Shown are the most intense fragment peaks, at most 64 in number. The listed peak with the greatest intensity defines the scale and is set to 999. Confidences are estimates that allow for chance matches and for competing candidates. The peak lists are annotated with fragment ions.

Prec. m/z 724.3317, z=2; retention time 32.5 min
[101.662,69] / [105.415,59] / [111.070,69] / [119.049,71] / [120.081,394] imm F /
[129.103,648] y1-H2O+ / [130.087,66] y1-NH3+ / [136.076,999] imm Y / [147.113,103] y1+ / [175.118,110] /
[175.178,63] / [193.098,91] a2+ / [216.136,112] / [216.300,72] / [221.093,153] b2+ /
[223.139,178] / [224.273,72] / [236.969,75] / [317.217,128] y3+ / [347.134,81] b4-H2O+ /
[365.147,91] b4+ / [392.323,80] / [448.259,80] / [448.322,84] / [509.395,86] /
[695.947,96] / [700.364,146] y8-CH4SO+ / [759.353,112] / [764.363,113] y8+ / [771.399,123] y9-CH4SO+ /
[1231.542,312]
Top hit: YGGSFTAGM(ox)GADAVK (90%)
PTMs: oxidation on M9
Molecular formula: C62H94N16O22S
Calculated mass: 1446.6449 Da
Mass error: +2.7 ppm
Share of listed intensity explained: 64%
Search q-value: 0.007
Observed mass: 1446.649 Da
Order taken from the database: Y1-G2, G3-S4, F5-A7, G8-D12, A13-V14

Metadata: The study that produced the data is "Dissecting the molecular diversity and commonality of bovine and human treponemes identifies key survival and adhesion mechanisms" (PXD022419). The sample: organism: Treponema pedis; material: cell pellet. Protease for the digest: trypsin. Instrument | Q Exactive.